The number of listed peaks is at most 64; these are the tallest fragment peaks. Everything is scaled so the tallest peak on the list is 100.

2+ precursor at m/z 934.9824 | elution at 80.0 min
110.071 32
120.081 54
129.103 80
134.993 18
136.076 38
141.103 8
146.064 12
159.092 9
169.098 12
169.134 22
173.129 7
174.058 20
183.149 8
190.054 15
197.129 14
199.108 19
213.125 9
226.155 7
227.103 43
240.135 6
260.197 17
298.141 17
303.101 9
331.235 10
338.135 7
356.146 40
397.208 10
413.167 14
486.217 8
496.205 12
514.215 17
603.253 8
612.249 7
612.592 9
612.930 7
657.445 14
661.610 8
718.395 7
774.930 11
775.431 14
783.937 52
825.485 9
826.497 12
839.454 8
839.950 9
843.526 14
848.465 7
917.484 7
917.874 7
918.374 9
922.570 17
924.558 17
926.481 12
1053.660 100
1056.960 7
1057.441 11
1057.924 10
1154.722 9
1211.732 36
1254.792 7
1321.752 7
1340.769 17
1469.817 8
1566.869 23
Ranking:
1) (+42.01)-MEPEEGTPLWRLQKL (99%)
Modified residues: acetylation on the N-terminus | Elemental formula: C84H133N21O25S | Precursor mass error: +0.0 ppm | Organism: Homo sapiens | Precursor neutral mass: 1867.950 Da
Interpreted peaks: y8 1053.660, y13²⁺ 783.937, internal-EPE 356.146, y10 1211.732, y13 1566.869, b1 174.058, y11 1340.769, y2 260.197, internal-PEEGT 514.215, y6 843.526, internal-PEEG 413.167, y13-NH3²⁺ 775.431, y5 657.445, y6-NH3 826.497, a1 146.064, parent-NH3²⁺ 926.481, y13-H2O²⁺ 774.930, W immonium 159.092, b2 303.101, y14-NH3²⁺ 839.950, y9 1154.722, y12 1469.817, y14-H2O²⁺ 839.454, y14²⁺ 848.465, internal-EPE-H2O 338.135

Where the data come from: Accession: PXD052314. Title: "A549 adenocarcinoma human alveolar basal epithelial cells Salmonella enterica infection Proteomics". The study covers Escherichia coli and Homo sapiens. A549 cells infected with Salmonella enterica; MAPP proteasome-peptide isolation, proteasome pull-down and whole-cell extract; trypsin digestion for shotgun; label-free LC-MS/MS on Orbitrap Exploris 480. Recorded for this sample: strain: A549; material: cells. No protease digestion was performed before the peptides were measured. Fragmentation was carried out by HCD, with Orbitrap Exploris 480 as the instrument.